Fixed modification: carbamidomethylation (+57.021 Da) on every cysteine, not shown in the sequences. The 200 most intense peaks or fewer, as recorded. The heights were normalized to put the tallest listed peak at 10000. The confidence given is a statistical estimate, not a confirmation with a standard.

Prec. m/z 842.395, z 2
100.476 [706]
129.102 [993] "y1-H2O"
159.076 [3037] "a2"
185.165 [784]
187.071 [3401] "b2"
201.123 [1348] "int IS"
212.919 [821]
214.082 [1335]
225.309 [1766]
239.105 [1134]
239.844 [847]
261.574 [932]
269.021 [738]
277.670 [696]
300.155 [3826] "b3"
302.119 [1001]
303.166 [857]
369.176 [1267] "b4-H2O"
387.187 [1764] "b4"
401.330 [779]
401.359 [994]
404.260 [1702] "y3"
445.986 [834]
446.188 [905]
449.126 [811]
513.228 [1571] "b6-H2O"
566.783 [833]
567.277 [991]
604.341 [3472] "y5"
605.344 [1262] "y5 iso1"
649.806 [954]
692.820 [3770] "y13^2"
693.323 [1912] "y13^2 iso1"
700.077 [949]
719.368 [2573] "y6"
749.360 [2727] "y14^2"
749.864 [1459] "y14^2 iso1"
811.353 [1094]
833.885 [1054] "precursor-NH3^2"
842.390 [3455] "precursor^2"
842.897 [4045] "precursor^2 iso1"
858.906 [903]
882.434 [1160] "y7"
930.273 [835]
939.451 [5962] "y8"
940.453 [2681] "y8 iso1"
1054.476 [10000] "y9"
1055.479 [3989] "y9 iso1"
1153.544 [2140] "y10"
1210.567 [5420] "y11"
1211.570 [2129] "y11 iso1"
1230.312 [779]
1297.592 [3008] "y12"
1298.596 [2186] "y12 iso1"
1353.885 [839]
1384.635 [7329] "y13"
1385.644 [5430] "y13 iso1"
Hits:
* DAISSGVDGYDAETRK	secure, 99%
Explained intensity: 80%
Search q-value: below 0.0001
Residues the ladder does not order: D1-A2, A12-E13, T14-K16

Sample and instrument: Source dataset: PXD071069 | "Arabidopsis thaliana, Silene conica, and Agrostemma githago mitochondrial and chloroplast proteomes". Proteolysis: trypsin. Fragment spectra were generated by HCD and measured on Q Exactive HF.